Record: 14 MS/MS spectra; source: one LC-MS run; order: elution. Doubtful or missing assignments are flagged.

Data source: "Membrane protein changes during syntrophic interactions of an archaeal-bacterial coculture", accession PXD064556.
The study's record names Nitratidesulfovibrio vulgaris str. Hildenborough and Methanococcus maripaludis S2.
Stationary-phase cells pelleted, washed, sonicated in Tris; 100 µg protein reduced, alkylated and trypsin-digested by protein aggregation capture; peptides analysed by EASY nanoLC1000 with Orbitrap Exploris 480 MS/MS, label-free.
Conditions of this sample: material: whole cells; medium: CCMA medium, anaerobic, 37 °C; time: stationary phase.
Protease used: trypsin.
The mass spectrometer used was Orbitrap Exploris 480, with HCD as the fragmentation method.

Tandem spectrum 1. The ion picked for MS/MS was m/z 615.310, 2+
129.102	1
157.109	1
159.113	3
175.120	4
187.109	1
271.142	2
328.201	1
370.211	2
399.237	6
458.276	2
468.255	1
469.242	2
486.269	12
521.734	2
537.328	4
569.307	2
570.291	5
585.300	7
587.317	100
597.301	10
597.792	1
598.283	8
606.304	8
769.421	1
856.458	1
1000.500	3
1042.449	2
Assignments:
606.304,parent-H2O^2
537.328,y4
175.120,y1
1000.500,y9
157.109,y1-H2O
856.458,y7
769.421,y6
Call: QTGSSTMPHKR - probable

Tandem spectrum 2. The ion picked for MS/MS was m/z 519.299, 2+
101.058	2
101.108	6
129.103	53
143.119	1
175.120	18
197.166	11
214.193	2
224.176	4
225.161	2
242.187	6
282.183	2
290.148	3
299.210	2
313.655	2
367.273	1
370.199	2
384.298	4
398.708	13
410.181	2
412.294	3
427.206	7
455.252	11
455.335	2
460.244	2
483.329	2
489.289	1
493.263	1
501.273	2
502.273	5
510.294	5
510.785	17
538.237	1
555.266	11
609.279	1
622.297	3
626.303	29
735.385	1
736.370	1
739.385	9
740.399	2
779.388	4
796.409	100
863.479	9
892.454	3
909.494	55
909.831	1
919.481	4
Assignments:
796.409,y7
909.494,y8
626.303,y5
175.120,y1
510.785,parent-NH3^2
398.708,y7^2
455.252,y8^2
555.266,y4
739.385,y6
863.479,b8
427.206,y3
101.108,a1
242.187,b2
510.294,parent-H2O^2
779.388,y7-NH3
384.298,a4
224.176,b2-H2O
290.148,y2
412.294,b4
370.199,y6^2
225.161,b2-NH3
214.193,a2
483.329,b5
282.183,b3-NH3
410.181,y3-NH3
455.335,a5
313.655,y5^2
299.210,b3
609.279,y5-NH3
538.237,y4-NH3
Call: KLGLAQHDR - secure

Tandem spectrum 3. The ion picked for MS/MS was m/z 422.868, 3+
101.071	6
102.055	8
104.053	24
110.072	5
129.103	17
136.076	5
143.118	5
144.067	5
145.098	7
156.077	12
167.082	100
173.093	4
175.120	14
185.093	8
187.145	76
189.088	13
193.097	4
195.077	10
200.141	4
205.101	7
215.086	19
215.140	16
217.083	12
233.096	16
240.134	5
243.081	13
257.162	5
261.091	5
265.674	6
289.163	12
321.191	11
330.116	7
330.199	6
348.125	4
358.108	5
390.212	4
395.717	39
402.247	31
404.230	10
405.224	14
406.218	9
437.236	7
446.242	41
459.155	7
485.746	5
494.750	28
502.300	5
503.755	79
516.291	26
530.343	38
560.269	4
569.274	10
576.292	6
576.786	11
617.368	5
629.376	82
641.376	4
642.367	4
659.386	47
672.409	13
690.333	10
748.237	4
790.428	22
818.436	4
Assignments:
503.755,y8^2
659.386,y5
446.242,y7^2
395.717,y6^2
530.343,y4
402.247,y3
494.750,y8-H2O^2
104.053,immonium M
790.428,y6
233.096,a2
175.120,y1
189.088,int. DT-CO
243.081,b2-H2O
217.083,int. DT
289.163,y2
321.191,y5-H2O^2
569.274,y9^2
102.055,a1
437.236,y7-H2O^2
459.155,b4-H2O
265.674,y4^2
330.199,y5^2
261.091,b2
257.162,y4-NH3^2
358.108,b3-H2O
560.269,y9-H2O^2
641.376,y5-H2O
348.125,a3
Call: EMDTMEKLNR - secure

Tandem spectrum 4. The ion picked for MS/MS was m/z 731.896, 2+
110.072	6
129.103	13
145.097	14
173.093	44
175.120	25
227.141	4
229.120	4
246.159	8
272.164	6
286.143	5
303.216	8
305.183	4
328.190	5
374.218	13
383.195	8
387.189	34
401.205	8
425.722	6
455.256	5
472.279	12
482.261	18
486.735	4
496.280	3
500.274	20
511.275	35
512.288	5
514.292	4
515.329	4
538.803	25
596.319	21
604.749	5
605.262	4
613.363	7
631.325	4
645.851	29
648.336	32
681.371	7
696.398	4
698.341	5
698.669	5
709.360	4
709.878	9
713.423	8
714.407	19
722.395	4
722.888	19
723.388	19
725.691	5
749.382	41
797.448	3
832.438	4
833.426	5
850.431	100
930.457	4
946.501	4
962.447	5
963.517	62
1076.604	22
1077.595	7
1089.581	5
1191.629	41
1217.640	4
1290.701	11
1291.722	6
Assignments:
850.431,y7
963.517,y8
173.093,b2
749.382,y6
1191.629,y10
511.275,y4
387.189,b4
648.336,y5
645.851,y11^2
175.120,y1
538.803,y9^2
1076.604,y9
596.319,y10^2
500.274,b5
714.407,b7
723.388,parent-NH3^2
722.888,parent-H2O^2
482.261,y8^2
145.097,a2
374.218,y3
472.279,a5
1290.701,y11
246.159,y2
681.371,y12^2
613.363,b6
425.722,y7^2
272.164,b3
110.072,immonium H
286.143,int. AVD
328.190,int. VDL
1089.581,b10
946.501,y8-NH3
1217.640,b11
696.398,b7-H2O
229.120,int. DL
797.448,b8-H2O
Call: TAVDLLTTHHQAR - secure

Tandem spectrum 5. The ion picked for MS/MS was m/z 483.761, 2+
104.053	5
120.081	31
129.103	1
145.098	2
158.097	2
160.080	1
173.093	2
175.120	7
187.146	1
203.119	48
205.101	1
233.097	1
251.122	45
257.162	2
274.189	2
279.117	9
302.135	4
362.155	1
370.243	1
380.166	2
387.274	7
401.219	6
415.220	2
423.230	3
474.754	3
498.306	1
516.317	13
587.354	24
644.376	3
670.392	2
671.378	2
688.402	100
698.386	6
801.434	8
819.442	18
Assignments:
688.402,y6
251.122,a2
120.081,immonium F
587.354,y5
819.442,y7
516.317,y4
279.117,b2
801.434,y7-H2O
387.274,y3
175.120,y1
401.219,y7-H2O^2
104.053,immonium M
302.135,int. TAE
474.754,parent-H2O^2
670.392,y6-H2O
257.162,y2-NH3
274.189,y2
173.093,int. TA
415.220,int. TAEI
145.098,int. TA-CO
671.378,y6-NH3
380.166,b3
362.155,b3-H2O
233.097,int. MT
370.243,y3-NH3
498.306,y4-H2O
205.101,int. MT-CO
Call: FMTAEIVR - secure

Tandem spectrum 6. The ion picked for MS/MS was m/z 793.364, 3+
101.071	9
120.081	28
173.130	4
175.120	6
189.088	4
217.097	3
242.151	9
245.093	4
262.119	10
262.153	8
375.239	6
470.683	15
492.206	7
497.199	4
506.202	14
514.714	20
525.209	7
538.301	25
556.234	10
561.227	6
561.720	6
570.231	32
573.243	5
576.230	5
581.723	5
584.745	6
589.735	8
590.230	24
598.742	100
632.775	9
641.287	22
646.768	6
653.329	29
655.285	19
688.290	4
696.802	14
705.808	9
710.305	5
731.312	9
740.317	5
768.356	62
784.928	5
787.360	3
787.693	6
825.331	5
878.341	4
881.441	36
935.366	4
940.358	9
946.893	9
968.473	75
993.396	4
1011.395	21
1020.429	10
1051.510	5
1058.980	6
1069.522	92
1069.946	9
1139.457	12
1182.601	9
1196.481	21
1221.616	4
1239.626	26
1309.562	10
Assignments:
598.742,b11^2
1069.522,y9
968.473,y8
768.356,y6
881.441,y7
570.231,b10^2
653.329,y5
120.081,immonium F
1239.626,y11
538.301,y4
590.230,b11-NH3^2
1011.395,b9
1196.481,b11
655.285,b12^2
470.683,b8^2
506.202,b9^2
696.802,b13-H2O^2
1139.457,b10
262.119,b2
1309.562,b12
101.071,immonium Q
1182.601,y10
940.358,b8
705.808,b13^2
589.735,b11-H2O^2
262.153,y2
375.239,y3
787.693,parent-NH3^3
561.227,b10-H2O^2
646.768,b12-NH3^2
175.120,y1
561.720,b10-NH3^2
710.305,b6
740.317,b14-H2O^2
573.243,b5
1051.510,y9-H2O
825.331,b7
1221.616,y11-H2O
189.088,int. TS
245.093,b2-NH3
497.199,b9-H2O^2
787.360,parent-H2O^3
Call: FNSSHHDDAQGLTSLDDYISR - secure

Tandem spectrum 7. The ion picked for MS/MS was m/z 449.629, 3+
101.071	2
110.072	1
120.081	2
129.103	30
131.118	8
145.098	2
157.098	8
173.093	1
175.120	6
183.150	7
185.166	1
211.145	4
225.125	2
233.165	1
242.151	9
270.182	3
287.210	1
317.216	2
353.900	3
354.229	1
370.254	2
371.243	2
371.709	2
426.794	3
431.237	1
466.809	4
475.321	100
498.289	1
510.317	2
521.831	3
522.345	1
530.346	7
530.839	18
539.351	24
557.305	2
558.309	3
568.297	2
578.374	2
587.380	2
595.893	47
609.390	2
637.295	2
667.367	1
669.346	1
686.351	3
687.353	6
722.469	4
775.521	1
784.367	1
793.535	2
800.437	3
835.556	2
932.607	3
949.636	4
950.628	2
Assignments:
475.321,y8^2
595.893,y10^2
129.103,a2
539.351,y9^2
530.839,y9-NH3^2
242.151,int. LQ
157.098,b2
183.150,int. PL-CO
175.120,y1
949.636,y8
722.469,y6-NH3
211.145,int. PL
466.809,y8-NH3^2
932.607,y8-NH3
270.182,b3
426.794,y7^2
578.374,b11-NH3^2
609.390,y5-NH3
101.071,immonium Q
371.243,y3
370.254,y6^2
587.380,y10-NH3^2
510.317,y4-NH3
835.556,y7-NH3
Call: GVLQPLLVRPVR - secure

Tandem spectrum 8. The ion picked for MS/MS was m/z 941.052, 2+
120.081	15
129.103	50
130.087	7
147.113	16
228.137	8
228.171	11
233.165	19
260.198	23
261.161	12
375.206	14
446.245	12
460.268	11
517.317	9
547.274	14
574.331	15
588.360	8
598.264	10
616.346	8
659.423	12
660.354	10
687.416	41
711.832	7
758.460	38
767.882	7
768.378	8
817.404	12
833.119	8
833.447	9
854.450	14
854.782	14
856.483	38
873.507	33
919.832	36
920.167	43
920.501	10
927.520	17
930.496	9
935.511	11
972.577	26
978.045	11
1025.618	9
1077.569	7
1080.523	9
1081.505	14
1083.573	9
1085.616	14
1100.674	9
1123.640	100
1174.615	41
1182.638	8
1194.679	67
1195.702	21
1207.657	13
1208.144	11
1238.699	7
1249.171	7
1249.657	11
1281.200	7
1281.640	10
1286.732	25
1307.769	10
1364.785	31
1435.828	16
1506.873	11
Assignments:
1123.640,y11
1194.679,y12
129.103,y1-H2O
687.416,b7
856.483,y8
758.460,b8
1364.785,y14
260.198,y2
927.520,y9
147.113,y1
1435.828,y15
574.331,b6
120.081,immonium F
547.274,y5
659.423,a7
228.171,b2
1506.873,b16
1307.769,y13
660.354,y6
517.317,b5
1025.618,b11
130.087,y1-NH3
Call: VKFAAGIAPVAPVIGDDLK - secure
Probably mixed in: FLM[Oxidation]DESKDVNINIGEKVSVLNAEIK (3+, m/z 941.16): b2 261.161, y8 873.507, y9 972.577, y10 1100.674, y12 1286.732

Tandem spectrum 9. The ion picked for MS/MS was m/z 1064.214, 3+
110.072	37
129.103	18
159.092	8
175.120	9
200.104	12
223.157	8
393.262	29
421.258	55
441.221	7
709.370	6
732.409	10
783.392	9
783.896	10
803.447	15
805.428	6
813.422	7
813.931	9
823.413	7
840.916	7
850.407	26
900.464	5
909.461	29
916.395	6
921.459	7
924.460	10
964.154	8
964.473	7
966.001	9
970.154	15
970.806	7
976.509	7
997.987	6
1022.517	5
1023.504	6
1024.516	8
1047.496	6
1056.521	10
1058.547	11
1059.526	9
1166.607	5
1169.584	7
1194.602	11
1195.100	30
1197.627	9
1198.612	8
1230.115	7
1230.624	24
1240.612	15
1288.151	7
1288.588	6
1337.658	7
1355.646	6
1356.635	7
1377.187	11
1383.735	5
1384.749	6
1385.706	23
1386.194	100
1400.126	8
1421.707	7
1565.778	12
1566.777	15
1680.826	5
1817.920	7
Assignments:
421.258,b4
110.072,immonium H
1195.100,b22-H2O^2
393.262,a4
1385.706,y24^2
803.447,b8
1240.612,y10
1566.777,y13+i
1565.778,y13
1377.187,y24-NH3^2
1194.602,y20^2
1058.547,parent-NH3^3
783.896,y13^2+i
732.409,b7
813.931,b15^2+i
1197.627,b12
175.120,y1
783.392,y13^2
159.092,immonium W
921.459,y7
813.422,b15^2
441.221,y3
1169.584,y9
1230.115,y21^2
1355.646,y11
1384.749,b13+i
709.370,int. PPAEWK
1022.517,y8
1383.735,b13
Call: AVLHPVDAPPAEWKNPLDAFTHTLEHER - probable

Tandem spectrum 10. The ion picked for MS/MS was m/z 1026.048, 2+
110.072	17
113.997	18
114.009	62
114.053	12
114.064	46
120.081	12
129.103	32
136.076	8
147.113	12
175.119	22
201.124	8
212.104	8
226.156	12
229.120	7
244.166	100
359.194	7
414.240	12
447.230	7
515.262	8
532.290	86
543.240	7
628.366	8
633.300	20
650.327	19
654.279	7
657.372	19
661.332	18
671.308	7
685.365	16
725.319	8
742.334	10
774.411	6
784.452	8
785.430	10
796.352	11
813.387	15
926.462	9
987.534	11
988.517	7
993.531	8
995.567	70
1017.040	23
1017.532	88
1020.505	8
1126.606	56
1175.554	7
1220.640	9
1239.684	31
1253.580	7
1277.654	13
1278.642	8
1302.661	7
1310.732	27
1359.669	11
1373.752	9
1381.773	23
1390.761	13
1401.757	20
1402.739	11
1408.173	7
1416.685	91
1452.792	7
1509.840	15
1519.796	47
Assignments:
1017.532,parent-NH3^2
532.290,b4
1519.796,y15
1017.040,parent-H2O^2
175.119,y1
1401.757,b13
633.300,y6-NH3
650.327,y6
661.332,b5
1390.761,y14
120.081,immonium F
1373.752,a13
1220.640,y12
136.076,immonium Y
515.262,b4-NH3
212.104,int. PGG
774.411,b6
Call: RLFDEIGPAFVGVPGGYTR - probable

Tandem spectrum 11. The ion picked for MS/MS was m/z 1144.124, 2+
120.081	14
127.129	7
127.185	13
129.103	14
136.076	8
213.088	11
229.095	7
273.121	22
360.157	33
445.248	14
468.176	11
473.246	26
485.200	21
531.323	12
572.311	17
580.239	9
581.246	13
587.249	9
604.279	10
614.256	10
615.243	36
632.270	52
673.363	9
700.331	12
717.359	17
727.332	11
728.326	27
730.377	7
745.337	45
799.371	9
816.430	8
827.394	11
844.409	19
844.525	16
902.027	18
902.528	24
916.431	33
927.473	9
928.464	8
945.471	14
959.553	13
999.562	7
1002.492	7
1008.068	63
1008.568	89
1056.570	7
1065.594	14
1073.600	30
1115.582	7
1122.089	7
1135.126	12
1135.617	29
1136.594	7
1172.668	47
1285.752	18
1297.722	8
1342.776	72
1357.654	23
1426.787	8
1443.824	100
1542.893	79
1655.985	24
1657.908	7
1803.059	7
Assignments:
1443.824,y13
1008.568,y18^2+i
1542.893,y14
1342.776,y12
1008.068,y18^2
632.270,b6
1172.668,y10
615.243,b6-NH3
360.157,int. PDF
1073.600,y9
1135.617,parent-NH3^2
728.326,b7-NH3
1655.985,y15
902.528,y16^2+i
273.121,b3
485.200,b5
1285.752,y11
902.027,y16^2
572.311,int. PDFIV
844.525,y7
129.103,y1-H2O
945.471,b9
120.081,immonium F
959.553,y8
531.323,y4
1135.126,parent-H2O^2
213.088,int. PD
827.394,b8-NH3
468.176,b5-NH3
614.256,b6-H2O
604.279,a6
673.363,int. PDFIVT
1426.787,y13-NH3
999.562,y18-NH3^2
1002.492,b10
1056.570,y9-NH3
1115.582,b11
1803.059,y16
Call: TGNPDFIVTGIVNDVTLREVK - secure

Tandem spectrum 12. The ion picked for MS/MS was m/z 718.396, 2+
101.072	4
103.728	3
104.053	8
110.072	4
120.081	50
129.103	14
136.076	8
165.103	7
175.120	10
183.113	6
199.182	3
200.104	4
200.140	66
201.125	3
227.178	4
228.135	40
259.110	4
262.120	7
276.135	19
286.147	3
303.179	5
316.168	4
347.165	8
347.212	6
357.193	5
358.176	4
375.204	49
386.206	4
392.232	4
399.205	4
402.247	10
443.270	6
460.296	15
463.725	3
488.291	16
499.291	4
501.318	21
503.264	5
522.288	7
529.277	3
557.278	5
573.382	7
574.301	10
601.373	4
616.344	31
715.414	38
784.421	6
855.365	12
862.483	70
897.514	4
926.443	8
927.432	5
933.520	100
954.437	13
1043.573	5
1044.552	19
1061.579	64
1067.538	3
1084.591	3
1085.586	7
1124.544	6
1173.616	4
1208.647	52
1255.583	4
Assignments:
933.520,y8
862.483,y7
200.140,a2
1061.579,y9
1208.647,y10
120.081,immonium F
375.204,b3
228.135,b2
715.414,y6
616.344,y5
501.318,y4
276.135,int. FQ
1044.552,y9-NH3
402.247,y3
175.120,y1
574.301,b5
522.288,y9-H2O^2
347.212,a3
1043.573,y9-H2O
557.278,b5-NH3
357.193,b3-H2O
503.264,b4
303.179,y2
101.072,immonium Q
358.176,b3-NH3
200.104,int. QA
Call: NLFQAFVDVVQR - secure

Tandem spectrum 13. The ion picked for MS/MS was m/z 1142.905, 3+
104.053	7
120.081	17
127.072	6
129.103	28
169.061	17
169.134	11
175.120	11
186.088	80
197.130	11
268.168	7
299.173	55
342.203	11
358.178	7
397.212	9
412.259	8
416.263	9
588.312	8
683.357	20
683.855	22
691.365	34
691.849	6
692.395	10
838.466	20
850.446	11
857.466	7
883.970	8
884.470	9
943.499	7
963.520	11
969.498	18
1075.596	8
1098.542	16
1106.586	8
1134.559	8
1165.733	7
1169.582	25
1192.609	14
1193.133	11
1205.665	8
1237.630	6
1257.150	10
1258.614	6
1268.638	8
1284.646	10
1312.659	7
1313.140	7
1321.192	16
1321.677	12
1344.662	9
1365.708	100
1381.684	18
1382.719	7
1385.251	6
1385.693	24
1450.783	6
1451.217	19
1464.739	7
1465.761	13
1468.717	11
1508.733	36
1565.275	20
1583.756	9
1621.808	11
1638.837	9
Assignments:
1365.708,y13
186.088,b2
299.173,b3
1169.582,y11
683.855,y13^2+i
683.357,y13^2
838.466,y8
969.498,y9
120.081,immonium F
169.061,b2-NH3
1098.542,y10
175.120,y1
169.134,int. VP-CO
342.203,int. ILD
197.130,int. VP
1621.808,y16-NH3
884.470,y17^2+i
416.263,y4
397.212,int. PVAE
1638.837,y16
412.259,b4
883.970,y17^2
1268.638,y12
268.168,int. PVA
104.053,immonium M
Call: GQILDMEQEGDMSIIKSSVPVAEMFGFAGAIR - probable

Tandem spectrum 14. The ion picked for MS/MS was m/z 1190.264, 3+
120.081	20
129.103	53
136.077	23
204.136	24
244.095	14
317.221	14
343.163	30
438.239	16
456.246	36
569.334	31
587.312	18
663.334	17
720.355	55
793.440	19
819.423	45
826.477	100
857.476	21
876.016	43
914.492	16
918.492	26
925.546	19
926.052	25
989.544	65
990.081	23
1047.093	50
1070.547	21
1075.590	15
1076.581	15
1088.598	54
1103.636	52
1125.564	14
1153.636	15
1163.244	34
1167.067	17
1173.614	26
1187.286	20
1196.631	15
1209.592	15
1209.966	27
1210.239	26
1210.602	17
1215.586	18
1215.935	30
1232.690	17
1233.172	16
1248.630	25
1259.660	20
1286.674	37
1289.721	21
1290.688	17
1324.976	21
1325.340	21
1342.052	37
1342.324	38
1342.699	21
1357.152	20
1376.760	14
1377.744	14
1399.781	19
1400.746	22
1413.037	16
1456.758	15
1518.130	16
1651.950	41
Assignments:
720.355,y8
1088.598,y12
129.103,y1-H2O
819.423,y9
918.492,y10
136.077,immonium Y
120.081,immonium F
663.334,y7
Call: KVTVSMFSSNSGNQSLSEFYSSIVAVVGADTASAK - uncertain